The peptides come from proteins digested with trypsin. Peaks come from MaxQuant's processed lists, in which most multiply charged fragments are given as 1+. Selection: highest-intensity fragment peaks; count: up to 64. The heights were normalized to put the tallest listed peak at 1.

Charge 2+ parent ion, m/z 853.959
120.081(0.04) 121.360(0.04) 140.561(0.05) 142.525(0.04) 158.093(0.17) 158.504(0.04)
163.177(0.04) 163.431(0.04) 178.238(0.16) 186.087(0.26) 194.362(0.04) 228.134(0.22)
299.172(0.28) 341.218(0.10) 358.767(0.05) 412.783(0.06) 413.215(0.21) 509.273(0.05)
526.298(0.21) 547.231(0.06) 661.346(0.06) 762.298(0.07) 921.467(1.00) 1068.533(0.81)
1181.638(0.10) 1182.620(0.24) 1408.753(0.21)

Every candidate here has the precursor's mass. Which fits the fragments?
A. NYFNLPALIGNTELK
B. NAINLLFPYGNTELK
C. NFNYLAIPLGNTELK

NAINLLFPYGNTELK (B).

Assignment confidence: near certain, 99%
Peak labels:
120.08  F immonium
158.09  a2
186.09  b2
228.13  internal IN
299.17  b3
341.22  internal INL
413.22  b4
509.27  b5-NH3
526.30  b5
661.35  y6
921.47  y8
1068.53  y9
1408.75  y12